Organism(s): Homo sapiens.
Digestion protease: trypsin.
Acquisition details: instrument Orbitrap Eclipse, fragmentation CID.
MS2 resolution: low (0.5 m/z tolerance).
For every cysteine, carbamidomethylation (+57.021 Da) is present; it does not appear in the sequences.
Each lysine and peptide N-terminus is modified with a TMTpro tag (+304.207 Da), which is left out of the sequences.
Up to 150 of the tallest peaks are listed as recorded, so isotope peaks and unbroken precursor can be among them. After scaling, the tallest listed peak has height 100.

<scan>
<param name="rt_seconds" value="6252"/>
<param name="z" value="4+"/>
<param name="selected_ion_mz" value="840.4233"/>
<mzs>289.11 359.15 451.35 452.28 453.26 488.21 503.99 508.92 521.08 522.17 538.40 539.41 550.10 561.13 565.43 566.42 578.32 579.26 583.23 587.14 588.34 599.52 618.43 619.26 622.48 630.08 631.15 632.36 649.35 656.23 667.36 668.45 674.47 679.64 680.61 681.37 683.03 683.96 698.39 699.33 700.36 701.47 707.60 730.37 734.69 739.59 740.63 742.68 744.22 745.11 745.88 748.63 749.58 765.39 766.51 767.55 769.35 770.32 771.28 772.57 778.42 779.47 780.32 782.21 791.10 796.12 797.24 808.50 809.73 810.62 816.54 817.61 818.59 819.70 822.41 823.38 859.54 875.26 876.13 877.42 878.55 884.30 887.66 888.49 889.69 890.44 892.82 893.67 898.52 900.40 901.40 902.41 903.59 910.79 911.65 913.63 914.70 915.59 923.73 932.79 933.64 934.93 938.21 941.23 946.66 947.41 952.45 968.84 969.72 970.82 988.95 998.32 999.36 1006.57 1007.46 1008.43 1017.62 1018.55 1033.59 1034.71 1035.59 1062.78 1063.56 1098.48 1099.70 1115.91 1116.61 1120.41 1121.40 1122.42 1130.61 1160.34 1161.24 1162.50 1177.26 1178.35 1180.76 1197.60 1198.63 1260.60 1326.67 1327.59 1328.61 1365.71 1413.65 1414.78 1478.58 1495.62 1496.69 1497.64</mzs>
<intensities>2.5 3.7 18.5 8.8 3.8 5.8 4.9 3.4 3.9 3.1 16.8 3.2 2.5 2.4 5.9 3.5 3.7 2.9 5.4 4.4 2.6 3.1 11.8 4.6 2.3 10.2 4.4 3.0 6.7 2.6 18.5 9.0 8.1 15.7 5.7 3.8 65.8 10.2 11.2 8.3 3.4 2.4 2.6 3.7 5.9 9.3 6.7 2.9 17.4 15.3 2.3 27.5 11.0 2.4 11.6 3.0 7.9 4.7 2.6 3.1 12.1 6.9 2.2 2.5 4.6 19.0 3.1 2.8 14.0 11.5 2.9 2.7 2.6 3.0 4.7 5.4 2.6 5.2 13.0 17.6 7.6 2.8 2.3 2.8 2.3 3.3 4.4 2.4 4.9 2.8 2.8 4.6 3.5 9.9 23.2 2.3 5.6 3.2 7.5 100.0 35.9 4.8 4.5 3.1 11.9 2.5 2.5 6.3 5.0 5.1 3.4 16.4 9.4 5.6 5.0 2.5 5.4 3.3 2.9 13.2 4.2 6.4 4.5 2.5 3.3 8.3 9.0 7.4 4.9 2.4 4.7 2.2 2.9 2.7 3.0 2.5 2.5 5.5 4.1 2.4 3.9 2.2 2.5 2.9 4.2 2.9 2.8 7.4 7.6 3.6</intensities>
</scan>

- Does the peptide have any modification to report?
  No modifications to list.

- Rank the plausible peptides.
  CIAEVENDEMPADLPSLAADFVESK
Match probability: 99%
Alternatives: nothing close

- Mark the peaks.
  y_1: 451.35
y_2: 538.40
y_2 M+1: 539.41
b_2: 578.32
b_8++: 618.43
b_3: 649.35
y_3: 667.36
y_3 M+1: 668.45
b_9++: 683.03
y_4: 766.51
y_4 M+1: 767.55
b_4: 778.42
b_4 M+1: 779.47
b_5: 877.42
b_5 M+1: 878.55
y_5: 913.63
y_15++: 932.79
b_14++: 946.66
y_16++: 998.32
b_6: 1006.57
y_7: 1099.70
b_10: 1495.62
b_10 M+1: 1496.69

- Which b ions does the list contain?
  b2, b3, b4, b5, b6, b8, b9, b10 and b14.

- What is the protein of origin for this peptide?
  Albumin (ALB, P02768), residues 313 to 337.

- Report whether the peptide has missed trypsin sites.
  The peptide contains none.